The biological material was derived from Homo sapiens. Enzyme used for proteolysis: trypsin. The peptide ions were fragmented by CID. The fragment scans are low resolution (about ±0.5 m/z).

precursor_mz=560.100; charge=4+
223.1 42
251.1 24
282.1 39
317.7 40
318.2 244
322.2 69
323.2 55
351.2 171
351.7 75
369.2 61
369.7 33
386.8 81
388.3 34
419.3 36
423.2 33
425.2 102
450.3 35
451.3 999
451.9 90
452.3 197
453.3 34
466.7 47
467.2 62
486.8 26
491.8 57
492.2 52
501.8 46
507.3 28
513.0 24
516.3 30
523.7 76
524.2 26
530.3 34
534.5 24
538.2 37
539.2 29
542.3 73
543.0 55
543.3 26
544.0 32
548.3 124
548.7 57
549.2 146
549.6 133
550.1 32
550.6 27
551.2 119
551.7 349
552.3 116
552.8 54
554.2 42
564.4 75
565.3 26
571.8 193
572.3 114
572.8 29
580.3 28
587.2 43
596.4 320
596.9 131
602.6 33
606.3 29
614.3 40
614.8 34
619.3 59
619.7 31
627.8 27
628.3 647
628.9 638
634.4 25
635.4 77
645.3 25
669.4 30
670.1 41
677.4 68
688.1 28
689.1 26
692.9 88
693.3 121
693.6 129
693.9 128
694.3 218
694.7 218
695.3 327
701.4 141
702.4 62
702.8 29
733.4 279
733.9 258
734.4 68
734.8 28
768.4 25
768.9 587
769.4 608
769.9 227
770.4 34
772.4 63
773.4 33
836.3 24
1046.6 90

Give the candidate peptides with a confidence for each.
(tmtpro)-K(tmtpro)FEEIPIAHIK(tmtpro), 99%

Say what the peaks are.
351.2 → y3++
386.8 → y4++
451.3 → y1+
548.3 → y7++
564.4 → y2+
565.3 → y2+ isotope
571.8 → b4++
596.4 → b10+++
628.3 → b5++
701.4 → y3+
702.4 → y3+ isotope
733.4 → b7++
769.4 → b8++
772.4 → y4+
773.4 → y4+ isotope

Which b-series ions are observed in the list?
b4, b5, b7, b8 and b10.

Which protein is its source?
Small ribosomal subunit protein uS11m (MRPS11, P82912), residues 79 to 89.